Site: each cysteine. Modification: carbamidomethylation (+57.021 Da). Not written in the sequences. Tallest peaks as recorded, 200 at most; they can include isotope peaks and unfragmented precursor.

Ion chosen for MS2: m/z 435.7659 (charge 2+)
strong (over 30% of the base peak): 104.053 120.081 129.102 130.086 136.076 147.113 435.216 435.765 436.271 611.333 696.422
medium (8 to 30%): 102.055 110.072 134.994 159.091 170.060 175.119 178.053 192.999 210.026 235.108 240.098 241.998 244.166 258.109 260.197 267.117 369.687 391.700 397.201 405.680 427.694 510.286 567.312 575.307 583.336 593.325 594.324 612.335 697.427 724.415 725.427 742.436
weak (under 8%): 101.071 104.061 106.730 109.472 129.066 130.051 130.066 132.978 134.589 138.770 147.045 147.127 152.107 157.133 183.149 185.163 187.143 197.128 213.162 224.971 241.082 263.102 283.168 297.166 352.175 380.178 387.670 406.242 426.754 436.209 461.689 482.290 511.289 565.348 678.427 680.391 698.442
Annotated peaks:
y1	147.113
parent^2	435.765
y1-H2O	129.102
y1-NH3	130.086
b5	611.333
a6	696.422
immonium M	104.053
parent^2 isotope	436.271
b6	724.415
b5-H2O	593.325
a5	583.336
b4	510.286
y2	260.197
a6 isotope	697.427
immonium H	110.072
b5 isotope	612.335
y6	742.436
b5-H2O isotope	594.324
b3	397.201
b4 isotope	511.289
a4	482.290
b3-NH3	380.178
b5-H2O^2	297.166
Putative peptide: KHMLTIK
Match probability: 0.95
PTMs: none; Chemical formula: C39H71N11O9S; Monoisotopic mass: 869.5157 Da; Mass error: +1.8 ppm; Source protein: Titin (TTN, Q8WZ42); Protein positions: 13714-13720; Species: Homo sapiens; Measured neutral mass: 869.517 Da; Termini: one end was not made by the enzyme; Stretches of unproven order: H2-M3

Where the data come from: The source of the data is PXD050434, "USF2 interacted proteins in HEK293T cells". Sample source (organism): Homo sapiens. Conditions of this sample: strain: HEK293T; material: cells; genotype: overexpression of GFP-USF2; treatment: GFP-Trap pull-down (bait GFP-USF2); extract: GFP-Trap eluate. Proteins were cut into peptides with trypsin. Fragmentation was carried out by HCD, with Orbitrap Exploris 240 as the instrument.